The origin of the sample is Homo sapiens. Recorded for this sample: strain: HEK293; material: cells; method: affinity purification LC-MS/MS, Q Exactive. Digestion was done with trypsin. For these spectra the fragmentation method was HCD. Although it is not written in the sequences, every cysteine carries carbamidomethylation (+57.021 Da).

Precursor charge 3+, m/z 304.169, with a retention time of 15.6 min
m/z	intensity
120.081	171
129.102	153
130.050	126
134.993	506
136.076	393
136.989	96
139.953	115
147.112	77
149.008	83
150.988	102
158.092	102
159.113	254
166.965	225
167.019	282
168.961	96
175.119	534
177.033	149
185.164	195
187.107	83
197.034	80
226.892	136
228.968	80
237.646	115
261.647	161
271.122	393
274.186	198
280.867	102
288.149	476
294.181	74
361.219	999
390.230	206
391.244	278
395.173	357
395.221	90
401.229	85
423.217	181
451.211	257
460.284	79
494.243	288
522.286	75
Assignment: MRYVSVR
Estimated probability: 99%
Could also be: none in contention
Modifications: none
Molecular formula: C39H67N13O10S
Intensity explained: 49%
From protein: Activated RNA polymerase II transcriptional coactivator p15 (SUB1, P53999)
Interpreted peaks: y1 at 175.119, y2 at 274.186, y3 at 361.219, y4 at 460.284, y6++ at 390.230, b2 at 288.149, b3 at 451.211, y1-NH3 at 158.092, b2-NH3 at 271.122, a3 at 423.217, int VS-CO at 159.113, int VS at 187.107, Imm-Y at 136.076